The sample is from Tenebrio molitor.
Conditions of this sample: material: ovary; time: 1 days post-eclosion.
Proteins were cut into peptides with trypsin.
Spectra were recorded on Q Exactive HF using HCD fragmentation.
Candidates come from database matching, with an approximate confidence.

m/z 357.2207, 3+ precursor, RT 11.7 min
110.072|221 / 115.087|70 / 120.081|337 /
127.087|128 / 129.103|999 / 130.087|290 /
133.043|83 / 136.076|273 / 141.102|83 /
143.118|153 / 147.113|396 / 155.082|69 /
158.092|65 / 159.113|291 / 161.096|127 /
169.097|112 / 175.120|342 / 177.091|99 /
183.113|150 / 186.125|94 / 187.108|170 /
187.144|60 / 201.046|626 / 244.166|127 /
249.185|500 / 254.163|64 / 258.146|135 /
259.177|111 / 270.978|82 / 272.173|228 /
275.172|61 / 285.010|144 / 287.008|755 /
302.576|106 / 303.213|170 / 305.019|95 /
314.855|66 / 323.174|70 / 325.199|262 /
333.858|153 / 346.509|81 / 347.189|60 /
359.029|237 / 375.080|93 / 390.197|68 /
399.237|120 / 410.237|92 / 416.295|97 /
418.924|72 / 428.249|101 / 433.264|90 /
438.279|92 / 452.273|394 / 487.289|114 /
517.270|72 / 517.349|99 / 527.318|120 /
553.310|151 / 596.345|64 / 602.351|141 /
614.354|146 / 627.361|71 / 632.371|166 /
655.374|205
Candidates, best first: {"RPAIDTIKR": "firm"}
Modifications: none
Bond coverage: 7 of 8
From protein: Rab GDP dissociation inhibitor (GEV33_008900, A0A8J6LHR8)
Peaks accounted for: y1 (175.120), y2 (303.213), y3 (416.295), y4 (517.349), y4^2+ (259.177), y5 (632.371), b2 (254.163), b3 (325.199), b4 (438.279), b5 (553.310), y1-NH3 (158.092), y5-H2O (614.354)